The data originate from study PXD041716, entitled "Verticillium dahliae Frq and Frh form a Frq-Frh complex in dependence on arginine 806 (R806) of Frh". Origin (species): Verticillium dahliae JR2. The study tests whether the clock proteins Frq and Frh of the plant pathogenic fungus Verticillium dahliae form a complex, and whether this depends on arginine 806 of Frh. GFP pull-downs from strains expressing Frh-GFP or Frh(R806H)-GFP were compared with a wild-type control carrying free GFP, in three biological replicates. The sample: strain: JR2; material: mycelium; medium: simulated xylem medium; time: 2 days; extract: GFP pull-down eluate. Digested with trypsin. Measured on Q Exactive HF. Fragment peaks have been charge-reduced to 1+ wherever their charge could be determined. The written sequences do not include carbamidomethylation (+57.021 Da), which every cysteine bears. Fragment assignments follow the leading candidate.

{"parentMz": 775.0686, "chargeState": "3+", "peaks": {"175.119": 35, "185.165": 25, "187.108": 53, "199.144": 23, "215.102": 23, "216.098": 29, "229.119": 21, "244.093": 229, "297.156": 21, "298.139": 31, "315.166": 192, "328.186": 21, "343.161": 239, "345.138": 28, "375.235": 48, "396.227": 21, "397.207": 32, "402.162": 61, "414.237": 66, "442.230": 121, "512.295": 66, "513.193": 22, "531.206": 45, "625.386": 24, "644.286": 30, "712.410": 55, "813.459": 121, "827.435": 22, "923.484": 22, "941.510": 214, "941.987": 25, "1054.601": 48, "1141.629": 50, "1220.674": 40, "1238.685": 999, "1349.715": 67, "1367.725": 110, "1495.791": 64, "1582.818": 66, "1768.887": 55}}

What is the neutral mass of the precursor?
With 1.00728 as the proton mass, (m/z − 1.00728) × 3 = 2322.184 Da.

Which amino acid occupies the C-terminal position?
Arginine, symbol R.

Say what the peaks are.
y1+ 175.12
y3+ 375.24
y4+ 512.30
y5+ 625.39
y6+ 712.41
y7+ 813.46
y8+ 941.51
y9+ 1054.60
y10+ 1141.63
y11+ 1238.69
y12+ 1367.73
y14+ 1495.79
y15+ 1582.82
y16++ 827.44
y17+ 1768.89
b3+ 244.09
b4+ 343.16
b5+ 442.23
y11-H2O+ 1220.67
y12-H2O+ 1349.72
a3+ 216.10
a4+ 315.17
a5+ 414.24
internal-DV-CO 187.11
internal-VV 199.14
internal-DV 215.10
internal-ID 229.12
internal-AEP 298.14
internal-VID 328.19
internal-SGAE 345.14

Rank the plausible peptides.
- GADVVIDASGAEPSIQTSLHTVR (prob. 0.99)

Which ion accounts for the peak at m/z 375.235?
m/z 375.235 represents y3+, namely the last 3 residues (TVR), charge 1+.

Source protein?
L-arabinitol 4-dehydrogenase (BJF96_g8666, A0A2J8BTK9), residues 241 to 263.